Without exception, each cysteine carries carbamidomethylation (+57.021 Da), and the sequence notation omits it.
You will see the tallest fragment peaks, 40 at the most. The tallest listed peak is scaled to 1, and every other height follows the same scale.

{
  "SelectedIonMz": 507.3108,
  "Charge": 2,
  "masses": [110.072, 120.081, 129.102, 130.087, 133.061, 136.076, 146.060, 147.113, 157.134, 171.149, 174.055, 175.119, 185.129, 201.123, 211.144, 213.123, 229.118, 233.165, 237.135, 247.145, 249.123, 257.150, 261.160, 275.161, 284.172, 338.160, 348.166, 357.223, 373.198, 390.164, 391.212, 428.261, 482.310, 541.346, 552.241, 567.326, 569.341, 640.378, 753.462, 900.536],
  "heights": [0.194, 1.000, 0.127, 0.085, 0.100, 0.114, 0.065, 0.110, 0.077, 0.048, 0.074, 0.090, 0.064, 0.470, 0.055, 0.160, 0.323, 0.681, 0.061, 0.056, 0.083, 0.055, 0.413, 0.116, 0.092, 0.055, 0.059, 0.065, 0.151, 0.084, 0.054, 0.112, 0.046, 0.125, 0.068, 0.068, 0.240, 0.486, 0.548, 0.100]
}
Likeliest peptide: IFLASIRPP
Match confidence: 0.99
Chemical formula: C49H80N12O11 | Bonds covered: 6 of 8 | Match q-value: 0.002
Assigned peaks: 120.081 (imm F); 157.134 (LA-CO internal); 185.129 (LA internal); 201.123 (SI internal); 213.123 (y2); 233.165 (a2); 261.160 (b2); 357.223 (SIR internal); 428.261 (ASIR internal); 482.310 (y4); 569.341 (y5); 640.378 (y6); 753.462 (y7); 900.536 (y8)

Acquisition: Organisms in this study: Spodoptera frugiperda and Trichoplusia ni. Experimental condition: strain: Sf21; material: cells; extract: tryptic peptides, high pH reversed-phase prefractionated; method: MaxQuant Andromeda peak list, HCD FTMS. The enzyme used for digestion was trypsin. The software merged each recognised isotope cluster into one peak at charge 1.